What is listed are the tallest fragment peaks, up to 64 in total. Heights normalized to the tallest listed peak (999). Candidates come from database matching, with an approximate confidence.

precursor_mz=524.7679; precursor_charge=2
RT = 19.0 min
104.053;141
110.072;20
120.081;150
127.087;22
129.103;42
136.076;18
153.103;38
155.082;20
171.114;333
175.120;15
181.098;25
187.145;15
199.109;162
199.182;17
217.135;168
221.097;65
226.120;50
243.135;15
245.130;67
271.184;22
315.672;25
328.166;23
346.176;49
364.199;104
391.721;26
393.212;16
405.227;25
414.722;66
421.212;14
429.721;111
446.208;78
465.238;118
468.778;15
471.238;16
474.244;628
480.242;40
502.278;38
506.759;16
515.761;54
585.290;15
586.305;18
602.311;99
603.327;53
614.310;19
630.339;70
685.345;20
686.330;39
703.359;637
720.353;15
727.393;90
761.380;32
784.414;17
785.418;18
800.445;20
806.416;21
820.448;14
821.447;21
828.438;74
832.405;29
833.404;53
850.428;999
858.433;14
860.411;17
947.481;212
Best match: TPFTRPQMA 99%
Chemical formula: C46H73N13O13S; Calculated mass: 1047.5172 Da; Source protein: Electron transfer flavoprotein subunit alpha (GFC01_11550, A0A6N7ITJ9); Specificity: one end was not made by the enzyme
Matched peaks: imm(M) 104.053, imm(F) 120.081, a2 171.114, b2-H2O 181.098, b2 199.109, internal PF-CO 217.135, y2 221.097, internal PQ 226.120, internal PF 245.130, b3-H2O 328.166, b3 346.176, internal FTR 405.227, b7++ 414.722, y4 446.208, y8-H2O++ 465.238, b8-H2O++ 471.238, y8++ 474.244, b8++ 480.242, internal PFTR 502.278, precursor-H2O++ 515.761, b5-NH3 586.305, y5 602.311, b5 603.327, y6-H2O 685.345, y6-NH3 686.330, y6 703.359, internal PFTRPQ 727.393, a7 800.445, b7 828.438, y7-NH3 833.404, y7 850.428, y8 947.481

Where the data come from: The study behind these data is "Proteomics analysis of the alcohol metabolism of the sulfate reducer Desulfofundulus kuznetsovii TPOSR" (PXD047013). Species: Desulfofundulus sp. TPOSR. The sample: strain: TPOSR (DSM 110707); genome: GCF_011393055.1; material: cells; treatment: lactate (20 mM) as electron donor; time: mid-exponential phase. Proteolysis: trypsin. Spectra from Orbitrap Exploris 480, fragmentation method HCD.